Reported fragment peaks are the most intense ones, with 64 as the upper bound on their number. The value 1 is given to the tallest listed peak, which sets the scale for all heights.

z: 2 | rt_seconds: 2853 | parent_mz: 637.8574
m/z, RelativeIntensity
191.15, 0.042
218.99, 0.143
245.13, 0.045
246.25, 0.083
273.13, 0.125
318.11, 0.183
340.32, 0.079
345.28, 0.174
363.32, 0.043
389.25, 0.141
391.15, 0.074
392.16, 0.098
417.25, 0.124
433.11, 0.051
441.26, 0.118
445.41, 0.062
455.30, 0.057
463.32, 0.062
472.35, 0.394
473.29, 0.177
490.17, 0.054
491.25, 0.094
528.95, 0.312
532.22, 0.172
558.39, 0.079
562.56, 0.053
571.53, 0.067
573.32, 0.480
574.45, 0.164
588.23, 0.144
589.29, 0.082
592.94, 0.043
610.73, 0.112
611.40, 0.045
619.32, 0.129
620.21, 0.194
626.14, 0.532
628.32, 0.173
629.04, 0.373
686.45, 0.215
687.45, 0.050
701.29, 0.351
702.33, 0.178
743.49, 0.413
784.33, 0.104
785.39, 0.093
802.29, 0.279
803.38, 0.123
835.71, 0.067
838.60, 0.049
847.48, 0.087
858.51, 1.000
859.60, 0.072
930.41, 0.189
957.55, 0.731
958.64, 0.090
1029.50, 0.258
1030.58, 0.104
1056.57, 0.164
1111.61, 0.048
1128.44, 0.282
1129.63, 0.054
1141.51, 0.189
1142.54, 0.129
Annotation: 246.25: y2+, 345.28: y3+, 558.39: y5+, 686.45: y6+, 743.49: y7+, 858.51: y8+, 957.55: y9+, 1056.57: y10+, 528.95: y10++, 218.99: b2+, 318.11: b3+, 417.25: b4+, 532.22: b5+, 589.29: b6+, 930.41: b9+, 1029.50: b10+, 1128.44: b11+, 1111.61: b11-NH3+, 191.15: a2+, 389.25: a4+, 629.04: parent-H2O++, 687.45: y6+ isotope, 859.60: y8+ isotope, 958.64: y9+ isotope, 1030.58: b10+ isotope, 1129.63: b11+ isotope
Putative peptide: FAVVDGQNVVVK - very strong
Formula: C58H95N15O17
Calculated mass: 1273.7030 Da
Intensity explained: 51%
Backbone bonds with an ion: 9 of 11
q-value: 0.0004
Residues whose order the peaks leave open: F1-A2, N8-V9

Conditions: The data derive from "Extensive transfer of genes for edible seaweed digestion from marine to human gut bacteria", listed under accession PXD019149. Biological source: Bacteroides thetaiotaomicron. Sample conditions: strain: 3731. The peptides result from digestion with trypsin. Peptides were fragmented with CID and the spectra were recorded on LTQ Orbitrap Classic. Fragment m/z values are accurate only to about 0.5.